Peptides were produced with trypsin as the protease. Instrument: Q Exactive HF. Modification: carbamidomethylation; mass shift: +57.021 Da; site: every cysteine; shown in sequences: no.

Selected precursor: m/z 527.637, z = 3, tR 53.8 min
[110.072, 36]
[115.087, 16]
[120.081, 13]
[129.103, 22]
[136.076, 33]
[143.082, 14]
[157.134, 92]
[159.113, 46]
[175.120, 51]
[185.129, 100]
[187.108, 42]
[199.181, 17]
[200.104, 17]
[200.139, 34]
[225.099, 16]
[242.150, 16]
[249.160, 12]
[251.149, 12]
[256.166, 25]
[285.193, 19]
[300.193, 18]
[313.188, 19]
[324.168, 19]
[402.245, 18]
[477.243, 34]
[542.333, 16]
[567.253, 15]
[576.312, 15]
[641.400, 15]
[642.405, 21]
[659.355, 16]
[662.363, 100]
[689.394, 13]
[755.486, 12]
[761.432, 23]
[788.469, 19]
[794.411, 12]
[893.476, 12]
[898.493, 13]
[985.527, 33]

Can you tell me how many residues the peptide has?
Length: 16 residues.

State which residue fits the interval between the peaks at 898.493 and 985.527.
The match is serine (S): gap 87.034, residue mass 87.032.

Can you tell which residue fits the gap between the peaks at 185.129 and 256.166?
The peaks are 71.037 apart, matching alanine (A) with residue mass 71.037.

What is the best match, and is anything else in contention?
LAAAGLVSHVPYGAVR (0.99)

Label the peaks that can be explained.
immonium H (110.072); int(AA-CO) (115.087); immonium Y (136.076); int(AA) (143.082); a2 (157.134); int(VS-CO) (159.113); y1 (175.120); b2 (185.129); int(VS) (187.108); int(AAG) (200.104); int(SH) (225.099); int(AGL) (242.150); b3 (256.166); int(LVS) (300.193); int(AAGL) (313.188); int(VSH) (324.168); y4 (402.245); y6 (662.363); y7 (761.432); y8 (898.493); y9 (985.527)